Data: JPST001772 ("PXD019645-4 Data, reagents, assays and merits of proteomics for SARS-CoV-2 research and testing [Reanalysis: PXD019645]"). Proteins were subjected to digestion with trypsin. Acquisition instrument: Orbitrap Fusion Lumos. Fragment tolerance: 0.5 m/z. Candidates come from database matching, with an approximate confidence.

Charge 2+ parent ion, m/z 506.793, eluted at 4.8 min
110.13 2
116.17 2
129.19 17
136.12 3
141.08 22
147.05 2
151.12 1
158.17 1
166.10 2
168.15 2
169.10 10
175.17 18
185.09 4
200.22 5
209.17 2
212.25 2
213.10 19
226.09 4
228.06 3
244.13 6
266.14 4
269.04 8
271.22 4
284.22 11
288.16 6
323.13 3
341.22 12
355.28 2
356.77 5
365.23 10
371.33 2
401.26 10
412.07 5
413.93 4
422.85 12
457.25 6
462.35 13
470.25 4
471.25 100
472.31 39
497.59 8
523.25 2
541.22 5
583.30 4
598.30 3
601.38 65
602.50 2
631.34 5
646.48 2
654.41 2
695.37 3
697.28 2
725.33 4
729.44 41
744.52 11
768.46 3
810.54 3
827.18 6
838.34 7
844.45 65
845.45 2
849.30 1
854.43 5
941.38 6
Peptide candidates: {"APDKEAILR": "99%"}
Monoisotopic mass: 1011.5713 Da
Explained intensity: 72%
Backbone bonds with an ion: 8 of 8
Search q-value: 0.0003
Interpreted peaks:
141.08,a2
169.10,b2
175.17,y1
266.14,b3-H2O
284.22,b3
288.16,y2
365.23,y6(2+)
401.26,y3
412.07,b4
422.85,y7(2+)
462.35,y8-H2O(2+)
471.25,y8(2+)
472.31,y4
497.59,parent-H2O(2+)
523.25,b5-H2O
541.22,b5
583.30,y5-H2O
601.38,y5
602.50,y5 iso1
725.33,b7
729.44,y6
838.34,b8
844.45,y7
845.45,y7 iso1